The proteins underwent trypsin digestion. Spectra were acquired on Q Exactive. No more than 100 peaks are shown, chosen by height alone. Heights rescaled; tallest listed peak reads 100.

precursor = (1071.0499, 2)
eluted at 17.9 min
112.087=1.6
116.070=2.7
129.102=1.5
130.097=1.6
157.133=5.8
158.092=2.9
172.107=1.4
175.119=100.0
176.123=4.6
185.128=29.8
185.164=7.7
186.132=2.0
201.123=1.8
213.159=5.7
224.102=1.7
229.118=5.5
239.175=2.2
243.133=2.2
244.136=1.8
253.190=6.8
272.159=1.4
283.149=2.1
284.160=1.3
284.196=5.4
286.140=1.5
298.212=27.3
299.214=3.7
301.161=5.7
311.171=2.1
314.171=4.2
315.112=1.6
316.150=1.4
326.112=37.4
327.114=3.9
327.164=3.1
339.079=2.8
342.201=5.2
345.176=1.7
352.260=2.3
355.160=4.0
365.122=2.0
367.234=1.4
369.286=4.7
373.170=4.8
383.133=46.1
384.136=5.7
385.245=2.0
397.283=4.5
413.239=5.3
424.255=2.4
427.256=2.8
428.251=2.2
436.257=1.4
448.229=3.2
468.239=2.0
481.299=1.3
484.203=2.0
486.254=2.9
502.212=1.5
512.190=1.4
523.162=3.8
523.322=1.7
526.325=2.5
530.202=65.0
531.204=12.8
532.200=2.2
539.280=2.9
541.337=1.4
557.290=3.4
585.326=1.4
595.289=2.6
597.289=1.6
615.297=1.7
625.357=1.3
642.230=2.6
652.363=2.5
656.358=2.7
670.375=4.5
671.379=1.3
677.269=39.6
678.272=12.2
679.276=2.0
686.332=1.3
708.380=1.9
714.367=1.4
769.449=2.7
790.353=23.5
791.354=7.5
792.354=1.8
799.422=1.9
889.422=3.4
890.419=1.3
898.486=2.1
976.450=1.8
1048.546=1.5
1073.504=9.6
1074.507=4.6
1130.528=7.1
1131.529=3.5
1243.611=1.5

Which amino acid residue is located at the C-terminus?
R, that is, arginine.

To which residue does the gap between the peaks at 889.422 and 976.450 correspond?
Taking the difference yields 87.028, in agreement with serine (S), residue mass 87.032.

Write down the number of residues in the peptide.
Residues: 20.

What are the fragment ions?
y1 +R (175.119); y2 +C[Trioxidation] (326.112); y3 +G (383.133); y4 +F (530.202); y5 +F (677.269); y6 +L (790.353); y7 +V (889.422); y8 +S (976.450); y9 +P (1073.504); y10 +G (1130.528); y11 +L (1243.611); b2 +LA (185.128); b3 +L (298.212); b4 +V (397.283); b5 +E (526.325); b7 +SG (670.375); b8 +V (769.449); b9 +E (898.486); y1-NH3 (158.092); y3-H2O (365.122); y4-H2O (512.190); b7-H2O (652.363); a2 (157.133); a4 (369.286); int LV-CO (185.164); int VE-CO (201.123); int LV (213.159); int VE (229.118); int EL (243.133); int PSV (284.160); int ALV (284.196); int GVE (286.140); int VES (316.150); int LVE (342.201); int VESG (373.170); int ALVE (413.239); imm(R-NH3) (112.087); y1 iso1 (176.123); b2 iso1 (186.132); b3 iso1 (299.214); y2 iso1 (327.114); y3 iso1 (384.136); y4 iso1 (531.204); b7 iso1 (671.379); y5 iso1 (678.272); y5 iso2 (679.276); y6 iso1 (791.354); y6 iso2 (792.354); y7 iso1 (890.419); y9 iso1 (1074.507); y10 iso1 (1131.529)

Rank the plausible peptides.
1. LALVESGVELGPSVLFFGC[Trioxidation]R (90%)

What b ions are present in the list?
b2, b3, b4, b5, b7, b8 and b9.

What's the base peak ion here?
What appears at m/z 175.119 is y1, namely the last residue (R), charge 1+.

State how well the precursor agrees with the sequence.
The computed m/z is 1071.0510; the error is therefore -1.0 ppm.

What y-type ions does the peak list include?
y1, y2, y3, y4, y5, y6, y7, y8, y9, y10 and y11.